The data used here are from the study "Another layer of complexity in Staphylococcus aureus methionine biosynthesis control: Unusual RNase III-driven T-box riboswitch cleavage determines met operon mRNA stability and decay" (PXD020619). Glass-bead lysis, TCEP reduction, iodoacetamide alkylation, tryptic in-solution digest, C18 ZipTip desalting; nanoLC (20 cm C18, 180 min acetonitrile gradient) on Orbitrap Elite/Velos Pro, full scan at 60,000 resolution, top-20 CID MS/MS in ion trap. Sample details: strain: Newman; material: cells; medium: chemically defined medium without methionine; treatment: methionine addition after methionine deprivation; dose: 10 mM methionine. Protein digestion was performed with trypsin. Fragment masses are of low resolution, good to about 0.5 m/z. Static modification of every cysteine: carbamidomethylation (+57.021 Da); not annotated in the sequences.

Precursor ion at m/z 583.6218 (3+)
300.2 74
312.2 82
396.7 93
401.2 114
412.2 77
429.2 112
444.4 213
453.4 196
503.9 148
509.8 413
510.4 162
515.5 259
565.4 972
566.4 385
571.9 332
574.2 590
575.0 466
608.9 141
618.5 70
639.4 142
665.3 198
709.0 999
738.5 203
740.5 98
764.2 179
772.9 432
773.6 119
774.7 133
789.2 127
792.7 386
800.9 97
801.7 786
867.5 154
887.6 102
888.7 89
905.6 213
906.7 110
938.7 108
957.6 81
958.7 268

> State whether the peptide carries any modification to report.
Affirmative: a heavy SILAC label on R6 and a heavy SILAC label on K15.

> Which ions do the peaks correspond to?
{"y4": 510.4, "y7^2": 396.7, "y10^2": 608.9, "y11^2": 665.3, "y12^2": 709.0, "y13^2": 772.9, "y14^2": 801.7, "b8": 957.6, "y13-H2O^2": 764.2, "b14-H2O^2": 789.2, "y7 or y14-H2O^2": 792.7}

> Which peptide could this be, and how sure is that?
FGQSIR[+10.0083]EEGPQSHMK[+8.0142]
Probability: 99%
Could also be: none in contention

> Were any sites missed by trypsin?
No, none.

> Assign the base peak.
m/z 709.0 is labelled y12^2, which refers to the last 12 residues (SIREEGPQSHMK), charge 2+.